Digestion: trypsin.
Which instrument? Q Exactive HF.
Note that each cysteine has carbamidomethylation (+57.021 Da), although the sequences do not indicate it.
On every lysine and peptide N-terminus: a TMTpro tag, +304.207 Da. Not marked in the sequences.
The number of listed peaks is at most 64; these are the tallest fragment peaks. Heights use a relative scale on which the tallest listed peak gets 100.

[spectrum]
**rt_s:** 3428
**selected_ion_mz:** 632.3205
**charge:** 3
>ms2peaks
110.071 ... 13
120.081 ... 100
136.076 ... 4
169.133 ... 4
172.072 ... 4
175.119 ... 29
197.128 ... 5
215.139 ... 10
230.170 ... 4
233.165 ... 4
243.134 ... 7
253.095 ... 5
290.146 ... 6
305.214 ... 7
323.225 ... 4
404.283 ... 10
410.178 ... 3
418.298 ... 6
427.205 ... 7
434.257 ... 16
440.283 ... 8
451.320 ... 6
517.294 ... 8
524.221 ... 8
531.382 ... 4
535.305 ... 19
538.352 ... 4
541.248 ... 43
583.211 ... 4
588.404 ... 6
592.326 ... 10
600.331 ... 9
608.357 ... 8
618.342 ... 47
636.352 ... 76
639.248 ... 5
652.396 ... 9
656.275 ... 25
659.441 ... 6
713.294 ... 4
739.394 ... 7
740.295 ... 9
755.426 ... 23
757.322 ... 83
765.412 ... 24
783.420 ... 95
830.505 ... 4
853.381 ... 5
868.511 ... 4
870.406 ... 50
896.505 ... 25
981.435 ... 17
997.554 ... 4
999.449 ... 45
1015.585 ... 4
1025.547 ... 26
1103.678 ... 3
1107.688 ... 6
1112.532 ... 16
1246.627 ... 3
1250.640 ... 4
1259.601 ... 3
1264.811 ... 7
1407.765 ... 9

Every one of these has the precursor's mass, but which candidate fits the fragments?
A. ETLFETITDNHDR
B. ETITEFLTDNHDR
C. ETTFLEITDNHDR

It's C: ETTFLEITDNHDR.

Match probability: 0.99
Ion assignments: {"175.119": "y1 +R", "290.146": "y2 +D", "427.205": "y3 +H", "541.248": "y4 +N", "656.275": "y5 +D", "757.322": "y6 +T", "870.406": "y7 +I", "999.449": "y8 +E", "1112.532": "y9 +L", "1259.601": "y10 +F", "434.257": "b1 +E", "535.305": "b2 +T", "636.352": "b3 +T", "783.420": "b4 +F", "896.505": "b5 +L", "1025.547": "b6 +E", "410.178": "y3-NH3", "524.221": "y4-NH3", "639.248": "y5-NH3", "740.295": "y6-NH3", "853.381": "y7-NH3", "981.435": "y8-H2O", "517.294": "b2-H2O", "618.342": "b3-H2O", "765.412": "b4-H2O", "608.357": "a3", "755.426": "a4", "868.511": "a5", "997.554": "a6", "197.128": "int(IT-H2O)", "215.139": "int(IT)", "243.134": "int(LE)", "253.095": "int(HD)", "110.071": "imm. H", "120.081": "imm. F", "305.214": "cleaved tag"}